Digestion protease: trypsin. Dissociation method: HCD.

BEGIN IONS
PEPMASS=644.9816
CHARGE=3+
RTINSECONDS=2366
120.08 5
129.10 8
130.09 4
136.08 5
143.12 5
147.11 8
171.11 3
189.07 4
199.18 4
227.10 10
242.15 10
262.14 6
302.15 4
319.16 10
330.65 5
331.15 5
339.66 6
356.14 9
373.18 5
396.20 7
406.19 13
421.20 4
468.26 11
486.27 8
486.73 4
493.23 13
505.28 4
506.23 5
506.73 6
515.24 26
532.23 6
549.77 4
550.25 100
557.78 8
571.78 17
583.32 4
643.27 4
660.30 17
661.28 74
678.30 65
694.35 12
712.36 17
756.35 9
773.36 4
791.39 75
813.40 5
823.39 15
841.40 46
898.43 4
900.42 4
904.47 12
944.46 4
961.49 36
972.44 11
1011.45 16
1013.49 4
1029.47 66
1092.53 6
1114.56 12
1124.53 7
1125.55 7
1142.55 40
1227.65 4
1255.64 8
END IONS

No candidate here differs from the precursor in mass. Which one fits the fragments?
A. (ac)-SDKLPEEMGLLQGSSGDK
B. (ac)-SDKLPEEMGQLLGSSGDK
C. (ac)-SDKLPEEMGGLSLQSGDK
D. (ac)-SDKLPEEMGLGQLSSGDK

Best fit: A
Looking at matched b and y ions, we get 24 for A, 17 for B, 15 for C and 20 for D.

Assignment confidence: fairly confident
Fragment ions: 147.11 is y1 | 262.14 is y2 | 319.16 is y3 | 406.19 is y4 | 493.23 is y5 | 550.25 is y6 | 678.30 is y7 | 339.66 is y7(2+) | 791.39 is y8 | 396.20 is y8(2+) | 904.47 is y9 | 961.49 is y10 | 1092.53 is y11 | 583.32 is b5 | 712.36 is b6 | 841.40 is b7 | 421.20 is b7(2+) | 972.44 is b8 | 486.73 is b8(2+) | 1029.47 is b9 | 515.24 is b9(2+) | 1142.55 is b10 | 571.78 is b10(2+) | 1255.64 is b11 | 129.10 is y1-H2O | 130.09 is y1-NH3 | 532.23 is y6-H2O | 660.30 is y7-H2O | 661.28 is y7-NH3 | 330.65 is y7-H2O(2+) | 331.15 is y7-NH3(2+) | 944.46 is y10-NH3 | 356.14 is b3-NH3 | 694.35 is b6-H2O | 823.39 is b7-H2O | 1011.45 is b9-H2O | 506.23 is b9-H2O(2+) | 1124.53 is b10-H2O | 813.40 is a7 | 143.12 is internal-GL-CO | 171.11 is internal-GL | 189.07 is internal-MG | 227.10 is internal-PE | 242.15 is internal-LQ | 302.15 is internal-MGL | 506.73 is b9-H2O(2+) 13C